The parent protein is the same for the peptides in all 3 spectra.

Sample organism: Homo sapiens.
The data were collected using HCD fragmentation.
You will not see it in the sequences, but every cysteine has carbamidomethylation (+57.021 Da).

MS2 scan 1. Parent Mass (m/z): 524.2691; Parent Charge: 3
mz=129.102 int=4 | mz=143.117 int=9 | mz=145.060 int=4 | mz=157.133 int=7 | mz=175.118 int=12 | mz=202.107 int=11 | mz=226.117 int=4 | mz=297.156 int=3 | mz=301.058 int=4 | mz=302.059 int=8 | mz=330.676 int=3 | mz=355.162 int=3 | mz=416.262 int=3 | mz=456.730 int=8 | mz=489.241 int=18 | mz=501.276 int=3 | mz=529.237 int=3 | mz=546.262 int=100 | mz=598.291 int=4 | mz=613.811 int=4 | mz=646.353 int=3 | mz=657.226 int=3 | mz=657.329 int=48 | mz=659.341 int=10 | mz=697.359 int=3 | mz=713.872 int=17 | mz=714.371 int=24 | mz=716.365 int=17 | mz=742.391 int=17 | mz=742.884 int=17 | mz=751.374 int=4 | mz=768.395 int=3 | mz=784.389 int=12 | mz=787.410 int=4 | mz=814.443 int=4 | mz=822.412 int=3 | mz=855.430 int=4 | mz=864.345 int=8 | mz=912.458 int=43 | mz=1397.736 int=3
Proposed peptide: SGLSRPGEAGLGGQER, 99%
Identified fragments:
b_2+: 145.06
y_1+: 175.12
PGEA internal: 355.16
b_10++: 456.73
y_4+: 489.24
b_5+: 501.28
y_5-NH3+: 529.24
y_5+: 546.26
y_12++: 613.81
y_13++: 657.33
y_6+: 659.34
y_14++: 713.87
y_14++ 13C: 714.37
y_7+: 716.37
y_15++: 742.39
b_8+: 784.39
y_8+: 787.41
b_9+: 855.43
b_10+: 912.46

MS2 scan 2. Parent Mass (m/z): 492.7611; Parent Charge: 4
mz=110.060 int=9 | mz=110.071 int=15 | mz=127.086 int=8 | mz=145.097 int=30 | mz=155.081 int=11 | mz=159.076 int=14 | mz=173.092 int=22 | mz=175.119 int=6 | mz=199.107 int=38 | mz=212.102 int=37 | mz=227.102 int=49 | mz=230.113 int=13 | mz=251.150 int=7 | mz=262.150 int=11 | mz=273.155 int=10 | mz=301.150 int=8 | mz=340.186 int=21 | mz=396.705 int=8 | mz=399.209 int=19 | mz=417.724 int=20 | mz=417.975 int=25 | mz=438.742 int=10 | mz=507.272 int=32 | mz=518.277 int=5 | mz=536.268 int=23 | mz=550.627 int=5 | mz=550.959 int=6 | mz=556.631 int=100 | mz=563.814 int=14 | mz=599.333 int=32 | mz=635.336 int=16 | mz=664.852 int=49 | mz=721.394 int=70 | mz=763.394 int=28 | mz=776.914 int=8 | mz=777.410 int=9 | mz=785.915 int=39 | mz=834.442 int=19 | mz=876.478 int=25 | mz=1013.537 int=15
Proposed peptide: ATGAPELMALHLQVHHSR, 99%
Identified fragments:
imm. H: 110.07
a_2+: 145.10
b_2-H2O+: 155.08
TG internal: 159.08
b_2+: 173.09
y_1+: 175.12
PE-CO internal: 199.11
b_3-H2O+: 212.10
PE internal: 227.10
b_3+: 230.11
LH internal: 251.15
y_2+: 262.15
a_4+: 273.16
b_4+: 301.15
PEL internal: 340.19
y_3+: 399.21
y_7++: 438.74
y_8++: 507.27
y_4+: 536.27
y_14+++: 556.63
y_9++: 563.81
y_10++: 599.33
y_5+: 635.34
y_11++: 664.85
y_12++: 721.39
y_6+: 763.39
y_13++: 785.92
y_14++: 834.44
y_7+: 876.48
y_8+: 1013.54

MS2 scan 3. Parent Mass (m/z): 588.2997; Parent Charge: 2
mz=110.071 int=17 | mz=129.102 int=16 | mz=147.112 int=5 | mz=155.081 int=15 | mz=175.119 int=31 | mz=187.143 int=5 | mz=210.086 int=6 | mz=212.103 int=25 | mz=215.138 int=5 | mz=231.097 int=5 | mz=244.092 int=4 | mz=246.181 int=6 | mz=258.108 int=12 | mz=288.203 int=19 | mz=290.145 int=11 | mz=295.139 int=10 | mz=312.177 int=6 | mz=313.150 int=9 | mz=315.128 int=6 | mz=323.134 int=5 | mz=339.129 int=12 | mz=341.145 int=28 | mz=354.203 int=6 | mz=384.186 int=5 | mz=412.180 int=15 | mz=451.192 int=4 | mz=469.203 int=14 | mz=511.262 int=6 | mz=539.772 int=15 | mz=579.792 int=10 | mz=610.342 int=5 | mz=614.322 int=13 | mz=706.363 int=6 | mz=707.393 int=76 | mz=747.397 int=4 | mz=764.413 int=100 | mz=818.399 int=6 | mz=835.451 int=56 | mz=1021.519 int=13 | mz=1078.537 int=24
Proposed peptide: PGGEAGPGGALHR, 99%
Identified fragments:
imm. H: 110.07
b_2+: 155.08
y_1+: 175.12
b_3+: 212.10
GGE internal: 244.09
GEA internal: 258.11
y_2+: 312.18
a_4+: 313.15
GGEA internal: 315.13
b_4-H2O+: 323.13
b_4+: 341.15
y_7++: 354.20
a_5+: 384.19
b_5+: 412.18
b_6-H2O+: 451.19
b_6+: 469.20
y_11++: 511.26
y_12++: 539.77
y_6+: 610.34
y_7+: 707.39
y_8+: 764.41
y_9+: 835.45
y_11+: 1021.52
y_12+: 1078.54

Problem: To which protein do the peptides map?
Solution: Zinc finger protein 219 (ZNF219, Q9P2Y4).

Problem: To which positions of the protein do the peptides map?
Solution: PGGEAGPGGALHR (635-647), ATGAPELMALHLQVHHSR (654-671), SGLSRPGEAGLGGQER (707-722).

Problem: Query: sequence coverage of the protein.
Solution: covered=47; length=722 residues; coverage=7%